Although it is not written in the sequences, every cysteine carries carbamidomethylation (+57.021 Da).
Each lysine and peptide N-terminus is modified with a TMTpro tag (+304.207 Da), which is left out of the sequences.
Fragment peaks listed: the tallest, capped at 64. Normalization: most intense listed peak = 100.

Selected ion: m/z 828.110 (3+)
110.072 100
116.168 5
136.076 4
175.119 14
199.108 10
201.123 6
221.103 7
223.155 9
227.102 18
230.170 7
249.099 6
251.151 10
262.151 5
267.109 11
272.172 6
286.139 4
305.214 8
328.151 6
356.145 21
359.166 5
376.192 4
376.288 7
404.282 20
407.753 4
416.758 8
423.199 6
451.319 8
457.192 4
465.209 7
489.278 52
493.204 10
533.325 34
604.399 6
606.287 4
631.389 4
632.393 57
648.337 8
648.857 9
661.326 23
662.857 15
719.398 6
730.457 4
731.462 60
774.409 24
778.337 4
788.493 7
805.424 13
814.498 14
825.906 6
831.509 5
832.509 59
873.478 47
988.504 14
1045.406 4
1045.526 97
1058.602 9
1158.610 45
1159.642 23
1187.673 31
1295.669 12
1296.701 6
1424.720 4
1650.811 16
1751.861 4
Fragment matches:
175.119  y1
262.151  y2
376.192  y3
489.278  y4
661.326  y6
774.409  y7
873.478  y8
988.504  y9
1045.526  y10
1158.610  y11
1295.669  y12
648.337  y12^2
1424.720  y13
1650.811  y15
825.906  y15^2
1751.861  y16
404.282  b1
533.325  b2
632.393  b3
731.462  b4
832.509  b5
1058.602  b7
662.857  b9^2
719.398  b10^2
805.424  b12^2
359.166  y3-17
814.498  b5-18
376.288  a1
604.399  a3
199.108  internal TP
201.123  internal VT
223.155  internal HL-28
227.102  internal PE
249.099  internal EH-18
251.151  internal HL
267.109  internal EH
286.139  internal LGD
328.151  internal TPE
356.145  internal PEE
423.199  internal HLGD
457.192  internal TPEE
493.204  internal PEEH
606.287  internal PEEHL
110.072  imm H
305.214  whole tag
Ranked matches:
1. VEVVTPEEHLGDVIGDLNSR, 99%
Mods: only the fixed ones; Calculated mass: 2481.3036 Da; Bonds covered: 17 of 19; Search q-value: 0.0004; Measured neutral mass: 2481.308 Da

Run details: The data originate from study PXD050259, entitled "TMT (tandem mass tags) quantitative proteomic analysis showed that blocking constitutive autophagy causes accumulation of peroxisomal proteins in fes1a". Organism: Arabidopsis thaliana. Recorded for this sample: material: seedlings; medium: MS solid medium. The proteins were cleaved with trypsin. Mass spectrometer Q Exactive HF, fragmentation HCD.